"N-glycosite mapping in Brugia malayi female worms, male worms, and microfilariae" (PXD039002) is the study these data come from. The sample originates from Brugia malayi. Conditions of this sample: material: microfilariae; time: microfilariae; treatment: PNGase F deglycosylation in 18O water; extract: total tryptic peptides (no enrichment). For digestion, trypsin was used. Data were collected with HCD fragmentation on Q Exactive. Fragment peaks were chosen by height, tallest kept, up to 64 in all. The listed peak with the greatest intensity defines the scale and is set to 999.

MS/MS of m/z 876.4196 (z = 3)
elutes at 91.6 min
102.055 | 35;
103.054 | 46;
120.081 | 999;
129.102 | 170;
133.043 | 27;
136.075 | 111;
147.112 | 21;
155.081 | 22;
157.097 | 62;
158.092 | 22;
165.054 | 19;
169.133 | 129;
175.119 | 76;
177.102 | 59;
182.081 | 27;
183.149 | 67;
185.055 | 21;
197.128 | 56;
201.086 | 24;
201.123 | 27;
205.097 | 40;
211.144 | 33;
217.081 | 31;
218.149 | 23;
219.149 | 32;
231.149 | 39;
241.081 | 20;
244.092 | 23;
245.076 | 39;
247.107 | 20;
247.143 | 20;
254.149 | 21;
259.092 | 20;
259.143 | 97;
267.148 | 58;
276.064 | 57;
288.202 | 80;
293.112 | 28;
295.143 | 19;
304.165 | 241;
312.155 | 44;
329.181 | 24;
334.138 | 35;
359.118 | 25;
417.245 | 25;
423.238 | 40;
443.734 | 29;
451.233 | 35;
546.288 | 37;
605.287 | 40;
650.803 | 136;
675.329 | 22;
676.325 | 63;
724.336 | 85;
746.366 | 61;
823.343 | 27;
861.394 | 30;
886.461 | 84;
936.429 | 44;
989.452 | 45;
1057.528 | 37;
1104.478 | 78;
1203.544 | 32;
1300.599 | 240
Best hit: TGKDEEYIFVC[+57.0215]DIGNPLAGNSEAK 90%
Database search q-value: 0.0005
Taxon: Brugia malayi
Observed mass: 2626.237 Da
Residues the ladder does not order: T1-Y7, F9-I13, G14-N15, P16-L17, G19-E22
Annotated peaks: Imm-E = 102.055; Imm-F = 120.081; y1-H2O = 129.102; Imm-C(cam) = 133.043; Imm-Y = 136.075; y1 = 147.112; y2-NH3 = 201.123; y2 = 218.149; y3-H2O = 329.181; y9++ = 443.734; y6 = 605.287; y7 = 676.325; b7 = 823.343; y9 = 886.461; b8 = 936.429; y11 = 1057.528
Likely also present: GVFFPVDQDAEEELR, 2+, precursor 875.92. Ions: b2 = 157.097; y1 = 175.119; y2 = 288.202; b3 = 304.165; y3 = 417.245; b4 = 451.233; y4 = 546.288; y5 = 675.329; y6 = 746.366; y7 = 861.394; y8 = 989.452; y9 = 1104.478; y10 = 1203.544; y11 = 1300.599